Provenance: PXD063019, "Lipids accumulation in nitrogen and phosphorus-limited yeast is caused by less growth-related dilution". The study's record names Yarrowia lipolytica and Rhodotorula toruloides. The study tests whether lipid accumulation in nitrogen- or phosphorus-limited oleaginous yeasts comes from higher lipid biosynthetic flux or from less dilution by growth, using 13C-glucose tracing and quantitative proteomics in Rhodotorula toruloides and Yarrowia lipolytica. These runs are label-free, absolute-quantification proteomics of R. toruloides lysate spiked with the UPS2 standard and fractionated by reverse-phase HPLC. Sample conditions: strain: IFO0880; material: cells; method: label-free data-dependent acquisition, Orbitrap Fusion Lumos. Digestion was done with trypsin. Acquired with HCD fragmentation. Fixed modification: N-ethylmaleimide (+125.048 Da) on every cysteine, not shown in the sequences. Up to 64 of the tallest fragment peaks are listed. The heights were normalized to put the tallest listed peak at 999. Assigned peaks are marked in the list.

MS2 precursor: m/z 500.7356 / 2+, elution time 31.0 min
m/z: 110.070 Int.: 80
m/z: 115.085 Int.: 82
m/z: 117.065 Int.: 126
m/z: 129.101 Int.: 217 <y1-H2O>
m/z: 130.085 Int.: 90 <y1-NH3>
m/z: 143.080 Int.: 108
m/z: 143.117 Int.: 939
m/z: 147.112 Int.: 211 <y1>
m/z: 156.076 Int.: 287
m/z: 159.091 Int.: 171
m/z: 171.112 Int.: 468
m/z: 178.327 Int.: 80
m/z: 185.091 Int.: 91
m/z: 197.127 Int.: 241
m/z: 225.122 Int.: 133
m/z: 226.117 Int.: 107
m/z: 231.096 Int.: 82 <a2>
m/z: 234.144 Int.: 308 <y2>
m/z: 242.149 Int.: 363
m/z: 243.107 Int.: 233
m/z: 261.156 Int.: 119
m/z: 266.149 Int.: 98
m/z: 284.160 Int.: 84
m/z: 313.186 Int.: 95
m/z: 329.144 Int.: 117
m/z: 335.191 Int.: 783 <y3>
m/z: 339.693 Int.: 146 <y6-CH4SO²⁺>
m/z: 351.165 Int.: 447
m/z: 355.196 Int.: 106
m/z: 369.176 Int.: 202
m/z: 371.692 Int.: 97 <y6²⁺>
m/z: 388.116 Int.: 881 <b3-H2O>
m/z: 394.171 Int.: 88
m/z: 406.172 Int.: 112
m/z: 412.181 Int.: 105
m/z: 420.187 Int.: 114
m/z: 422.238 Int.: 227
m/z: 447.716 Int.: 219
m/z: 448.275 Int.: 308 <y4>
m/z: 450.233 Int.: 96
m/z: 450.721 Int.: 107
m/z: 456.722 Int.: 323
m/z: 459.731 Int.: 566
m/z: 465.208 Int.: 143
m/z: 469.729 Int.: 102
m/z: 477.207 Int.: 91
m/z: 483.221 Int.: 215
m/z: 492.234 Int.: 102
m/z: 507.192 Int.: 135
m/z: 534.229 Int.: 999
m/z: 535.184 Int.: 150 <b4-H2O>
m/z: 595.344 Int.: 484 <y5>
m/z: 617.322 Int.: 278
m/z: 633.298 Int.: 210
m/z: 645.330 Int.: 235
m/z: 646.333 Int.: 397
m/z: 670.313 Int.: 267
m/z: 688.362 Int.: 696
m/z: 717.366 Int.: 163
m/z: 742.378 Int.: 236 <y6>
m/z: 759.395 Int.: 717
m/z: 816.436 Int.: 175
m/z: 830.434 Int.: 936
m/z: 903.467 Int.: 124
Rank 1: EEM(+15.99)FITSK, very high
Molecular formula: C43H69N9O16S; Intensity explained: 24%; Order not fixed by the main ion series: none